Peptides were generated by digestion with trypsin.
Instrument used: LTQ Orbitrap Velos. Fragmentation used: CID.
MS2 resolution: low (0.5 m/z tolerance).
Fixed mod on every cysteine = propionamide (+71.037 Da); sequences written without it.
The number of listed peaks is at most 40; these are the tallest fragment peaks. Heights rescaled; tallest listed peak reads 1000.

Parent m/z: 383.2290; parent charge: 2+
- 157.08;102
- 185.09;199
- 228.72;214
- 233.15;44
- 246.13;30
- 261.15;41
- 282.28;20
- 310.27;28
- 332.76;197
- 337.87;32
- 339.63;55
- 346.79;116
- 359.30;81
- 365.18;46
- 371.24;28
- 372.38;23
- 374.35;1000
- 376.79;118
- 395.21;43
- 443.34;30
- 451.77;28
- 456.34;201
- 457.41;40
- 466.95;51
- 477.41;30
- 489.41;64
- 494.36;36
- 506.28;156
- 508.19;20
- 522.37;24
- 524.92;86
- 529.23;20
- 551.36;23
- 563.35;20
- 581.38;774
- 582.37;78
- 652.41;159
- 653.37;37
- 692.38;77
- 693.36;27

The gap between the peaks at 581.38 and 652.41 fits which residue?
gap=71.03; residue=alanine (A); residue mass=71.04

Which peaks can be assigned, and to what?
- 310.27: y2
- 494.36: y4
- 581.38: y5
- 652.41: y6
- 185.09: b2
- 456.34: b5
- 477.41: y4-NH3
- 563.35: y5-H2O
- 157.08: a2
- 374.35: p-H2O^2
- 457.41: b5 iso1
- 582.37: y5 iso1
- 653.37: y6 iso1

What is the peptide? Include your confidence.
LASALYK (95%)

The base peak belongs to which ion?
What appears at m/z 374.35 is p-H2O^2, namely the whole peptide after loss of water.

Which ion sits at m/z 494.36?
m/z 494.36, ion y4, the last 4 residues (ALYK), charge 1+.